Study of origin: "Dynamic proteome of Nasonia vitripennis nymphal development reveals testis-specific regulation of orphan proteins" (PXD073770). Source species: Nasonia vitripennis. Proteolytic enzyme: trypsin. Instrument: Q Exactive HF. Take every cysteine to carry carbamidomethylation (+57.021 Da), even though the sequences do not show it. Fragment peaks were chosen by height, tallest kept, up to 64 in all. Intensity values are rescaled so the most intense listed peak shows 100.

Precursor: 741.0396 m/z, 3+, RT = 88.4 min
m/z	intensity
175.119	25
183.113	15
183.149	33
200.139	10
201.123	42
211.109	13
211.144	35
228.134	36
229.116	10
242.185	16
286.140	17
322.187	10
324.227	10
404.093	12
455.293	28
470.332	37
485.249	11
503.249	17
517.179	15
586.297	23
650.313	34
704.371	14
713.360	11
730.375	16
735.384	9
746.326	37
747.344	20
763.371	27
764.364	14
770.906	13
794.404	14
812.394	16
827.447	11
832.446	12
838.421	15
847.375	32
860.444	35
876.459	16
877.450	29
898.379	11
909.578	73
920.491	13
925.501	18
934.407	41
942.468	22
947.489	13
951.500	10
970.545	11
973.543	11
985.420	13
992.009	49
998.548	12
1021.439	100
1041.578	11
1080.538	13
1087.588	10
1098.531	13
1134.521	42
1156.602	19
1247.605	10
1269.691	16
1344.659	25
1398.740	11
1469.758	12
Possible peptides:
- LNPLYEFPLLSSTCTYFR, probability 0.99
Modifications: only the fixed ones; Observed mass: 2220.097 Da
Assigned peaks: 175.119 y1+ | 200.139 a2+ | 211.109 b2-NH3+ | 228.134 b2+ | 322.187 y2+ | 324.227 PLL internal | 485.249 y3+ | 503.249 PLYE internal | 586.297 y4+ | 650.313 PLYEF internal | 730.375 b6+ | 746.326 y5+ | 847.375 y6+ | 877.450 b7+ | 934.407 y7+ | 1021.439 y8+ | 1087.588 b9+ | 1134.521 y9+ | 1247.605 y10+ | 1269.691 b11-H2O+ | 1344.659 y11+